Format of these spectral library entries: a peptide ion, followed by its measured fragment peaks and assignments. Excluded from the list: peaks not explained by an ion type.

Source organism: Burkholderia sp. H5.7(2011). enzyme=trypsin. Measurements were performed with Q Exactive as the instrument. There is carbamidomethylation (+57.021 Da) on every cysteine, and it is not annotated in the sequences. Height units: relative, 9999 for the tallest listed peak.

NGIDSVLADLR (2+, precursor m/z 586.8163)
86.097,8119 [imm. L/I] 87.055,688 [a1]
88.039,914 [imm. D] 143.117,939 [internal GI-CO]
144.076,1896 [a2] 158.093,161 [y1-NH3]
171.113,246 [internal GI] 172.071,7450 [b2]
175.118,1434 [y1] 201.124,446 [internal ID-CO]
229.117,214 [internal ID] 257.160,525 [a3]
267.145,499 [b3-H2O] 268.128,1355 [b3-NH3]
271.176,284 [y2-NH3] 284.124,174 [internal DSV-H2O]
285.155,3713 [b3] 288.202,8827 [y2]
300.154,272 [internal LAD] 302.131,152 [internal DSV]
383.153,216 [b4-NH3] 400.182,284 [b4]
403.230,784 [y3] 470.190,200 [b5-NH3]
474.265,2101 [y4] 686.419,1653 [y6]
773.448,3784 [y7] 870.461,931 [y8-H2O]
888.475,9999 [y8] 1001.562,574 [y9]
Posterior probability: 99%